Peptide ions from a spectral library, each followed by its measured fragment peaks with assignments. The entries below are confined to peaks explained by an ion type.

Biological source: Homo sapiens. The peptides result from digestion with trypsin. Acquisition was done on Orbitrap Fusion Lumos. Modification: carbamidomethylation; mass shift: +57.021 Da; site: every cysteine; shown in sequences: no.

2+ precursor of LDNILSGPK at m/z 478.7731
[129.102,0.60] "y1-H2O"
[147.112,0.32] "y1"
[201.123,0.72] "a2"
[229.117,0.28] "b2"
[244.166,0.14] "y2"
[301.187,0.20] "y3"
[343.162,0.16] "b3"
[388.220,0.36] "y4"
[501.304,0.47] "y5"
[728.429,0.66] "y7"
[843.447,1.00] "y8"
Est. probability: 99%

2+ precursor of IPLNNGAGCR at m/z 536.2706
[175.118,0.18] "y1"
[183.149,0.38] "a2"
[211.143,0.35] "b2"
[392.170,0.08] "y3"
[463.205,0.09] "y4"
[471.217,0.17] "y9-NH3++"
[479.730,1.00] "y9++"
[520.229,0.20] "y5"
[634.271,0.17] "y6"
[748.314,0.72] "y7"
[861.399,0.61] "y8"
[958.446,0.30] "y9"
Est. probability: 99%